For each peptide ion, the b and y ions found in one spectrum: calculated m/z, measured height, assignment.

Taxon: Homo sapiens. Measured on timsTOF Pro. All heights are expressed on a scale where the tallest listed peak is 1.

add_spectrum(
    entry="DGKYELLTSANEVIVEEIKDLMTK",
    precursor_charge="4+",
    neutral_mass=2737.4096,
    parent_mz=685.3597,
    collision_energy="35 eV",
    x=[464.214,492.285,593.257,603.326,607.312,659.868,706.341,709.402,735.407,773.923,819.425,830.945,848.491,866.464,881.449,920.472,977.534,1106.576,1205.645,1318.729,1321.627],
    intensity=[0.16,0.32,0.52,0.41,0.67,0.59,0.84,1.00,0.47,0.90,0.43,0.82,0.39,0.62,0.41,0.46,0.33,0.85,0.28,0.52,0.20],
    ann=["b4","y4","b5","y10^2","y5","y11^2","b6","y12^2","y6","y13^2","b7","y14^2","y7","y15^2","b16^2","b8","y8","y9","y10","y11","b12"]
)

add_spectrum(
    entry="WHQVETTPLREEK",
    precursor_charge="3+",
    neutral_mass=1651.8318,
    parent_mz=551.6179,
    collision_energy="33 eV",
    x=[324.146,386.222,436.745,452.204,551.273,561.299,601.325,674.383,680.315,771.436,781.363,872.484,973.531,1102.574,1201.642],
    intensity=[0.51,0.78,1.00,0.63,0.69,0.79,0.62,0.92,0.91,0.91,0.37,0.83,0.82,0.51,0.52],
    ann=["b2","y6^2","y7^2","b3","b4","y4","y10^2","y5","b5","y6","b6","y7","y8","y9","y10"]
)

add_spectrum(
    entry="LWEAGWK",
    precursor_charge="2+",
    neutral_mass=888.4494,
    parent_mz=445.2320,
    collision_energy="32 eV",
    x=[300.171,333.192,390.214,461.251,590.293,776.373],
    intensity=[0.50,0.61,0.50,0.50,0.47,1.00],
    ann=["b2","y2","y3","y4","y5","y6"]
)

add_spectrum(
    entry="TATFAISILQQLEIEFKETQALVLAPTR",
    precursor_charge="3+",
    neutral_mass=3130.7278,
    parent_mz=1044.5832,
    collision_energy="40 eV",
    x=[274.140,492.245,605.329,656.409,769.493,801.946,805.445,918.529,923.009,1043.581,1264.210,1344.747],
    intensity=[0.72,0.95,0.70,0.79,0.67,0.98,0.50,0.46,0.97,1.00,0.50,0.60],
    ann=["b3","b5","b6","y6","y7","y14^2","b8","b9","y16^2","y18^2","y22^2","b24^2"]
)

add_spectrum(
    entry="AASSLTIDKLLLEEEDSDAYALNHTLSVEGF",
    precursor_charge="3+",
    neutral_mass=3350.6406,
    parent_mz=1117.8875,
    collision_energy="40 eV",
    x=[451.219,538.251,1001.497,1120.005,1451.222,1500.756],
    intensity=[0.65,0.32,0.73,1.00,0.42,0.57],
    ann=["y4","y5","b19^2","y20^2","b27^2","b28^2"]
)

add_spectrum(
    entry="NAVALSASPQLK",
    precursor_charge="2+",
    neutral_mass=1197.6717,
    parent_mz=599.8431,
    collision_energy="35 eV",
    x=[356.193,388.255,485.308,556.309,572.340,643.377,730.409,843.493,914.531,1013.599],
    intensity=[0.53,0.58,0.41,0.58,0.54,0.82,1.00,0.23,0.25,0.26],
    ann=["b4","y3","y4","b6","y5","y6","y7","y8","y9","y10"]
)

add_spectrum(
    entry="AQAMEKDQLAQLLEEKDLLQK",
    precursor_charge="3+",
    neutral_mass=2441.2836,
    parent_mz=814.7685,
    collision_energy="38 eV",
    x=[147.113,275.171,388.255,744.461,834.980,873.504,971.483,1002.547,1015.488,1021.062,1028.025,1084.567,1086.583,1115.631],
    intensity=[0.07,0.45,0.89,0.87,0.88,0.43,1.00,0.39,0.33,0.59,0.41,0.18,0.76,0.51],
    ann=["y1","y2","y3","y6","y14^2","y7","b17^2","y8","b9","y17^2","b18^2","b19^2","y18^2","y9"]
)

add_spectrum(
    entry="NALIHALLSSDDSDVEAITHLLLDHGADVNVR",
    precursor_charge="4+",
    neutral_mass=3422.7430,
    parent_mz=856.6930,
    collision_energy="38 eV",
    x=[487.299,548.281,620.352,729.894,846.520,933.552,937.000,986.534,1202.591,1289.623],
    intensity=[0.59,0.83,0.67,0.75,0.51,0.62,0.47,0.19,1.00,0.36],
    ann=["y4","y10^2","b6","y13^2","b8","b9","y17^2","y18^2","y22^2","y24^2"]
)